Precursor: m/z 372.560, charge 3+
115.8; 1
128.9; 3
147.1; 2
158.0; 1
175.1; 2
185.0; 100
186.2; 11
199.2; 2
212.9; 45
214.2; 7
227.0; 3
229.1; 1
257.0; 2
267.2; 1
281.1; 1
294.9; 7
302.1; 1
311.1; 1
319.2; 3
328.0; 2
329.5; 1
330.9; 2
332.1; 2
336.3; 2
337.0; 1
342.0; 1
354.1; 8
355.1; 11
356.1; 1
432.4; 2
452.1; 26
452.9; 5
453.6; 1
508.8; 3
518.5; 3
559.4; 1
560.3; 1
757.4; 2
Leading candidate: VIARPFIGDK (99%)
Explained intensity: 65%; Bond coverage: 3 of 9; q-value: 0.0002; Protein match: Phosphopentomutase (deoB, P0A6K8); Location: 211-220; Protein's organism: Escherichia coli; Measured neutral mass: 1114.658 Da
Ions assigned:
319.2: y3
452.1: y8²⁺
508.8: y9²⁺
212.9: b2
185.0: a2

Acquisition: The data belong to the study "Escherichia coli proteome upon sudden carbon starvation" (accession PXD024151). Sample origin: Escherichia coli. Conditions of this sample: material: cells. Proteins were proteolysed with trypsin. Peptides were fragmented with CID and the spectra were recorded on LTQ Orbitrap Elite. The fragment scans are low resolution (about ±0.5 m/z).